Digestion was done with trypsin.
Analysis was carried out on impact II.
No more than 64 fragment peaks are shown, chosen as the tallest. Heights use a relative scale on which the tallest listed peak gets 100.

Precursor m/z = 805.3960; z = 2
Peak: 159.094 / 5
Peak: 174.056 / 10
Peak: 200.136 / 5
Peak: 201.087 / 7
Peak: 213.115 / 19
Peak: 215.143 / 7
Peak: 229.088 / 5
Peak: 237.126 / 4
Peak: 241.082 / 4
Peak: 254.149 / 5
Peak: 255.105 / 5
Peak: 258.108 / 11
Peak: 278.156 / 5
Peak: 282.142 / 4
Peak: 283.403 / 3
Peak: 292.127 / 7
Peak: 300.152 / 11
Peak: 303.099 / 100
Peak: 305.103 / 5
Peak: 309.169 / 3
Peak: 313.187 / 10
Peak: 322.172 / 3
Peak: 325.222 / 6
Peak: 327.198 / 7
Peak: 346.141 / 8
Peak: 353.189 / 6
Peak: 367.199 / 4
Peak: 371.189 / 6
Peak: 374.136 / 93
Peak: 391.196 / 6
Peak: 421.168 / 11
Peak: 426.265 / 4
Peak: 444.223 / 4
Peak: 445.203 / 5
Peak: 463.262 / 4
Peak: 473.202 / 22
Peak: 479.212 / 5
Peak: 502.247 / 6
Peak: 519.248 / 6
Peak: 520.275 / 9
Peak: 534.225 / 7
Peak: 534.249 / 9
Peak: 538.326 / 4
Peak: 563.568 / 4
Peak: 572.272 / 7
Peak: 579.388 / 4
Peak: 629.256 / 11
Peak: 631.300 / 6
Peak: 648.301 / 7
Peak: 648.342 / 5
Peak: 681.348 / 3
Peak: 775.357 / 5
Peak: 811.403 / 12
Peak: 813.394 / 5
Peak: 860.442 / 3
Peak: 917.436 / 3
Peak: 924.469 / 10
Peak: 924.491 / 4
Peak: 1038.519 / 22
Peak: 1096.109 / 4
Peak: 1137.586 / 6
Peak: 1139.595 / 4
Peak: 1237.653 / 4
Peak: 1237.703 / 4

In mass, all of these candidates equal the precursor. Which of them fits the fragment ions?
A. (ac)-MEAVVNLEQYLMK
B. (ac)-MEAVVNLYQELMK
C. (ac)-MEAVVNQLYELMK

Candidate B, (ac)-MEAVVNLYQELMK. Matches among the b and y ions: 10 for A, 12 for B and 10 for C.

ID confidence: 99%
Annotated peaks: 278.156 = y2, 520.275 = y4, 648.342 = y5, 811.403 = y6, 924.491 = y7, 1038.519 = y8, 1137.586 = y9, 174.056 = b1, 303.099 = b2, 374.136 = b3, 473.202 = b4, 572.272 = b5, 631.300 = y5-NH3, 346.141 = a3, 201.087 = internal EA, 258.108 = internal QE, 282.142 = internal EAV-H2O, 292.127 = internal YQ, 300.152 = internal EAV, 313.187 = internal VVN, 371.189 = internal QEL, 391.196 = internal NLY, 421.168 = internal YQE, 426.265 = internal VVNL, 534.249 = internal LYQE